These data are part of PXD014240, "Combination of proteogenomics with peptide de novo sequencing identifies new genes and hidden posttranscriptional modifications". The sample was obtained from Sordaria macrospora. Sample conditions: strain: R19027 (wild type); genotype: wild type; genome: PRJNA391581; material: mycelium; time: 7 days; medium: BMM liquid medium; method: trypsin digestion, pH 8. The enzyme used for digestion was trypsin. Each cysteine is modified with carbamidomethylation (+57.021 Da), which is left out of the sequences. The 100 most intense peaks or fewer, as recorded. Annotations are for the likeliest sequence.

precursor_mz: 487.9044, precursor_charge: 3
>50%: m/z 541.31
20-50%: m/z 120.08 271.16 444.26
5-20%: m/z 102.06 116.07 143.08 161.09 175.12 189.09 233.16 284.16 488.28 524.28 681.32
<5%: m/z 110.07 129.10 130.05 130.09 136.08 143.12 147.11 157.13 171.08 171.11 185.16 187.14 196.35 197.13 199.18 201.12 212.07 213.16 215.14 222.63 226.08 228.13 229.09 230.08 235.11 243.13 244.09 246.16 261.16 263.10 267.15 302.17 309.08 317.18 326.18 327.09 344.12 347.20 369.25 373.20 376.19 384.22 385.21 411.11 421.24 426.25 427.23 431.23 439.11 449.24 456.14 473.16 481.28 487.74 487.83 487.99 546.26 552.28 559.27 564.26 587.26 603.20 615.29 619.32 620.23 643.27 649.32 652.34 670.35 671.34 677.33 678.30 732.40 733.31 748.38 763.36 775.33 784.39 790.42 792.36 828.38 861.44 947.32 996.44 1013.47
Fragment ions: y1 at 175.12, y2 at 246.16, y3 at 347.20, y4 at 444.26, y4^2 at 222.63, y5 at 541.31, y5^2 at 271.16, y6 at 670.35, y7 at 784.39, y9 at 1013.47, b2 at 189.09, b3 at 302.17, b4 at 449.24, b5 at 564.26, b6 at 678.30, b7 at 792.36, y4-H2O at 426.25, y4-NH3 at 427.23, y5-NH3 at 524.28, y6-H2O at 652.34, y9-NH3 at 996.44, b2-H2O at 171.08, b3-H2O at 284.16, b4-H2O at 431.23, b5-H2O at 546.26, b7-NH3 at 775.33, a2 at 161.09, a4 at 421.24, TL-CO internal at 187.14, TL-H2O internal at 197.13, TL internal at 215.14, NE-H2O internal at 226.08, NN internal at 229.09, DN internal at 230.08, LF-CO internal at 233.16, FD-CO internal at 235.11, NE internal at 244.09, LF internal at 261.16, FD internal at 263.10, DNN internal at 344.12, LFD internal at 376.19, DNNE internal at 473.16, imm(E) at 102.06, imm(F) at 120.08
Suggested sequence: STLFDNNEPPTAR
ID confidence: high, 99%
Other possibilities: -
Modifications: none | Chemical formula: C62H96N18O23 | Calculated mass: 1460.6896 Da | Precursor error: +1.2 ppm | Explained intensity: 70% | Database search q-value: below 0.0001 | Species: Sordaria macrospora | Order not shown by the fragments: S1-T2